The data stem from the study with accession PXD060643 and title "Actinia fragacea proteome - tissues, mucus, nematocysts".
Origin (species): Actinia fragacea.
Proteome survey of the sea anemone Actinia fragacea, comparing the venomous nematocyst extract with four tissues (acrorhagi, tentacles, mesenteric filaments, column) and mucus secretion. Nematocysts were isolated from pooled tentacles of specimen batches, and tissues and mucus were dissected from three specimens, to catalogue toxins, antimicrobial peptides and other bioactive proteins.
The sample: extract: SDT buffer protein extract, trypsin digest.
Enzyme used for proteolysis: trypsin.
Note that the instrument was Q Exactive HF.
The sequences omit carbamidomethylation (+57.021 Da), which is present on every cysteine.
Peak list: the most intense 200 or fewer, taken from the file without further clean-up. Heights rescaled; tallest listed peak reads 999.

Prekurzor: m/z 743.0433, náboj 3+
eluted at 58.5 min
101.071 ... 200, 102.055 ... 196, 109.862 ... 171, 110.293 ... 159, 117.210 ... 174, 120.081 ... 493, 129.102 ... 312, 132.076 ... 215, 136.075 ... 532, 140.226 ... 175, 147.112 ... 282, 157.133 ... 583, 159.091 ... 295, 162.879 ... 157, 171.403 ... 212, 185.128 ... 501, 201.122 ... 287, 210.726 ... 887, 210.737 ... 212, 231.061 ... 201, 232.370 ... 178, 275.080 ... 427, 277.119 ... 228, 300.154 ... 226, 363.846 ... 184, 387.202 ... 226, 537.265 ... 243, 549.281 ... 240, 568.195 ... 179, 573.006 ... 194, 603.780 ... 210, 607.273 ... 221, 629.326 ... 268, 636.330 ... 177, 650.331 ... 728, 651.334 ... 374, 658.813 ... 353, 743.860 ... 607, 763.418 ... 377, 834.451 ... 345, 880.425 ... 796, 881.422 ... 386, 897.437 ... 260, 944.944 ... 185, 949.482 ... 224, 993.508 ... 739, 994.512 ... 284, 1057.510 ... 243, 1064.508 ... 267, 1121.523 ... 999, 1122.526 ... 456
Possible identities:
* IADAPHFQILGN(deam)DAITDSTVK - almost certain, 99%
Modified residues: deamidation on N12
Molecular formula: C98H155N25O34
Calculated monoisotopic mass: 2226.1168 Da
Precursor error: -3.9 ppm
Bond coverage: 14 of 20
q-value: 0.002
Measured neutral mass: 2226.108 Da
Stretches of unproven order: A4-Q8, S18-V20
Fragment assignments:
- 101.071: immonium Q
- 120.081: immonium F
- 129.102: y1-H2O
- 147.112: y1
- 157.133: a2
- 185.128: b2
- 201.122: TV internal
- 231.061: N(deam)D internal
- 300.154: b3
- 549.281: y5
- 650.331: y6
- 651.334: y6 M+1
- 763.418: y7
- 834.451: y8
- 880.425: b8
- 881.422: b8 M+1
- 897.437: b17++
- 949.482: y9
- 993.508: b9
- 994.512: b9 M+1
- 1057.510: y20++
- 1064.508: y10
- 1121.523: y11
- 1122.526: y11 M+1